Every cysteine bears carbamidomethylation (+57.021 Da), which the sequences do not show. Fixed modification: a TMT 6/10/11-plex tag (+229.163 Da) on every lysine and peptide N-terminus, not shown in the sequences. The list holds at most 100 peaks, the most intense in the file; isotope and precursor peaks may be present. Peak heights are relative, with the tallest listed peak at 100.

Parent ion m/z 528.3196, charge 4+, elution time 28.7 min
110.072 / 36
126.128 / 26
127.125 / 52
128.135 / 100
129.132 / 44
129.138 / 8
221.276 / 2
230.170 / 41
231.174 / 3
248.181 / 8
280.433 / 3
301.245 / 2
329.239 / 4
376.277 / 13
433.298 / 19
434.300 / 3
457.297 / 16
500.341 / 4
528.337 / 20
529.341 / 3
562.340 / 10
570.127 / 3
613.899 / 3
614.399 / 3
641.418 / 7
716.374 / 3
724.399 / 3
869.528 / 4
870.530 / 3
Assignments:
y1 +K 376.277
y2 +G 433.298
y3 +E 562.340
b1 +V 329.239
b2 +Q 457.297
b4 +AL 641.418
b6 +LD 869.528
b7^2 +K 613.899
a1 301.245
a3 500.341
int DKHN 724.399
immonium H 110.072
whole tag 230.170
reporter ion 126.128
reporter ion 127.125
reporter ion 128.135
reporter ion 129.132
reporter ion 129.138
whole tag 13C 231.174
y2 13C 434.300
b7^2 13C 614.399
b6 13C 870.530
Best candidate: VQALLDKHNAEGK
Conf.: high
Modifications: only the fixed ones
Calculated mass: 2109.2515 Da
Precursor error: -1.0 ppm
Intensity explained: 91%
Bond coverage: 8 of 12
Species: Danio rerio
Neutral mass: 2109.249 Da
Residues the ladder does not order: A3-L4, L5-D6, H8-A10

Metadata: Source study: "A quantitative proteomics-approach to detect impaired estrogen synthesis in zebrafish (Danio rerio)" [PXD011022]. The analysed material came from Danio rerio. Recorded for this sample: material: liver; time: 21 days exposure. The proteins had been digested by trypsin. Data were collected on Q Exactive.